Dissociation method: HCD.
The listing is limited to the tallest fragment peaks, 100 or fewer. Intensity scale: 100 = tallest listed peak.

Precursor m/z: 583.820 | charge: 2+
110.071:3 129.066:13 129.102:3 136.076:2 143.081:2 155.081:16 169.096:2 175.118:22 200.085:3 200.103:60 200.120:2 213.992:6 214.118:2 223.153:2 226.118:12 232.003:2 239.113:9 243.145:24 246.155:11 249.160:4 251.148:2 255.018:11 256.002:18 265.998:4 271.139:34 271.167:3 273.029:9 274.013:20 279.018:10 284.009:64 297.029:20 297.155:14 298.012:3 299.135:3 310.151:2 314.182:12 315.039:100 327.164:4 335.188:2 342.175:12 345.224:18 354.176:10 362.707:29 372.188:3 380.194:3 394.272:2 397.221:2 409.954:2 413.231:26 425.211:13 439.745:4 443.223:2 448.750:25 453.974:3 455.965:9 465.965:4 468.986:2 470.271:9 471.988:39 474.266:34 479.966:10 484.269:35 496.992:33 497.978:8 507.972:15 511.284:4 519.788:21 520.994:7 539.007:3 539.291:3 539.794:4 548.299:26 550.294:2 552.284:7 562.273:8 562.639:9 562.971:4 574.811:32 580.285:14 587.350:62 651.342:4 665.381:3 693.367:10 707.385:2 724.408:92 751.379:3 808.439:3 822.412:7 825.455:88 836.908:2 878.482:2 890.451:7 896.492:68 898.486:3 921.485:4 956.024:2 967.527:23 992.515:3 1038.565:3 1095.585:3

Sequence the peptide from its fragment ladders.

The precursor is at m/z 583.820, its charge is 2+, and its neutral mass is 1165.625 Da.

Beginning at water plus a proton (19.018), read the y ions from the C-terminus:
y1 175.118: +156.100 = R
y2 246.155: +71.037 = A
y3 345.224: +99.069 = V
y4 474.266: +129.042 = E
y5 587.350: +113.084 = L/I
y6 724.408: +137.058 = H
y7 825.455: +101.047 = T
y8 896.492: +71.037 = A
y9 967.527: +71.035 = A
y10 1038.565: +71.038 = A
y11 1095.585: +57.020 = G
Taking the last y ion from MH+ leaves 71.05 = A

The b series goes from the N-terminus, and its starting value is a proton (1.007):
b 129.066: +128.059 = possibly Q, or A + G
b 200.103: +71.037 = A
b 271.139: +71.036 = A
b 342.175: +71.036 = A
b 443.223: +101.048 = T
b 580.285: +137.062 = H
b 693.367: +113.082 = L/I
b 822.412: +129.045 = E
b 921.485: +99.073 = V
b 992.515: +71.030 = A
Remaining mass between the last b ion and MH+ - H2O: 156.11 = R

The matched peptide reads AGAAATHLEVAR and has a calculated mass of 1165.620 Da. The masses do not tell L from I, so that choice is not read from the ladders.

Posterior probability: 0.99
Explained peaks: 724.408 -> y6, 825.455 -> y7, 896.492 -> y8, 587.350 -> y5, 200.103 -> b3, 484.269 -> y9^2+, 271.139 -> b4, 474.266 -> y4, 574.811 -> prec-H2O^2+, 362.707 -> y6^2+, 413.231 -> y7^2+, 548.299 -> y11^2+, 448.750 -> y8^2+, 243.145 -> a4, 967.527 -> y9, 175.118 -> y1, 519.788 -> y10^2+, 345.224 -> y3, 580.285 -> b7, 425.211 -> b6-H2O, 129.066 -> b2, 314.182 -> a5, 342.175 -> b5, 246.155 -> y2, 693.367 -> b8, 239.113 -> int(TH), 562.273 -> b7-H2O, 552.284 -> a7, 822.412 -> b9, 921.485 -> b10, 539.794 -> y11-H2O^2+ isotope, 439.745 -> y8-H2O^2+, 110.071 -> Imm-H, 992.515 -> b11, 539.291 -> y11-H2O^2+, 1038.565 -> y10, 1095.585 -> y11, 380.194 -> int(HLE), 214.118 -> int(AAA), 878.482 -> y8-H2O, 143.081 -> int(AA), 707.385 -> y6-NH3, 310.151 -> int(ATH), 223.153 -> int(HL-CO), 251.148 -> int(HL), 443.223 -> b6